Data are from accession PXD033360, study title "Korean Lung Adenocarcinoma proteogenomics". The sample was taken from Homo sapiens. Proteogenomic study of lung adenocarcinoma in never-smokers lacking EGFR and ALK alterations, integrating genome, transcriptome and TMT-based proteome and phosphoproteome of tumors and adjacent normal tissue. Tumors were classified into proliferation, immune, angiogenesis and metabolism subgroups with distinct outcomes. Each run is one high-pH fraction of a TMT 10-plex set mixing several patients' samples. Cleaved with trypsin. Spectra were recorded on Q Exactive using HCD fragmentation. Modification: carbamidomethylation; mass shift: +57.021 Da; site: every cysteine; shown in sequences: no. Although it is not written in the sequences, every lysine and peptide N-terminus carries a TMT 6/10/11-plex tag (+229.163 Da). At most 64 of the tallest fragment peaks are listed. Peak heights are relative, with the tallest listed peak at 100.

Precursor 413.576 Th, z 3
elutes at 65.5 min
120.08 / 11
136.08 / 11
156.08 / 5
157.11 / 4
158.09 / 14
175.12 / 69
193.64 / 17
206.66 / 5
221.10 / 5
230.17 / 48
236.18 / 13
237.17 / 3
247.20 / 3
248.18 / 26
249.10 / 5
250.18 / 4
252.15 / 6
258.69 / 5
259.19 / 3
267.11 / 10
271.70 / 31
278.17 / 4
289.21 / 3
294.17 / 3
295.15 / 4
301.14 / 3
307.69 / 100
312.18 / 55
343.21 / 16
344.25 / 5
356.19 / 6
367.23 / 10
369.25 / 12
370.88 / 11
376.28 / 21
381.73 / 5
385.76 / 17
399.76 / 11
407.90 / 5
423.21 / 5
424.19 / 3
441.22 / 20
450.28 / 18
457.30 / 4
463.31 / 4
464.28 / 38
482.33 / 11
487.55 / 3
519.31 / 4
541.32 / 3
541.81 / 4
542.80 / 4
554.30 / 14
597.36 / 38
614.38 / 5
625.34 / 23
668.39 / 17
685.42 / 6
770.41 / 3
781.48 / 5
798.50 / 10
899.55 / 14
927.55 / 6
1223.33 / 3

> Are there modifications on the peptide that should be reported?
No reportable modification.

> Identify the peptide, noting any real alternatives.
1. RLDALEHR: 99%

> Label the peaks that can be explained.
175.12 is y(1); 312.18 is y(2); 441.22 is y(3); 554.30 is y(4); 625.34 is y(5); 193.64 is b(1)^2; 250.18 is b(2)^2; 614.38 is b(3); 307.69 is b(3)^2; 685.42 is b(4); 343.21 is b(4)^2; 798.50 is b(5); 399.76 is b(5)^2; 927.55 is b(6); 464.28 is b(6)^2; 157.11 is y(1)-H2O; 158.09 is y(1)-NH3; 294.17 is y(2)-H2O; 295.15 is y(2)-NH3; 423.21 is y(3)-H2O; 424.19 is y(3)-NH3; 482.33 is b(2)-NH3; 597.36 is b(3)-NH3; 668.39 is b(4)-NH3; 781.48 is b(5)-NH3; 899.55 is a(6); 407.90 is p-NH3^3; 249.10 is int. EH-H2O; 267.11 is int. EH; 230.17 is cleaved tag

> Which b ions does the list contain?
b1, b2, b3, b4, b5 and b6.

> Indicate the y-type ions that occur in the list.
y1, y2, y3, y4 and y5.

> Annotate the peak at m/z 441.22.
m/z 441.22 is labelled y(3), which refers to the last 3 residues (EHR), charge 1+.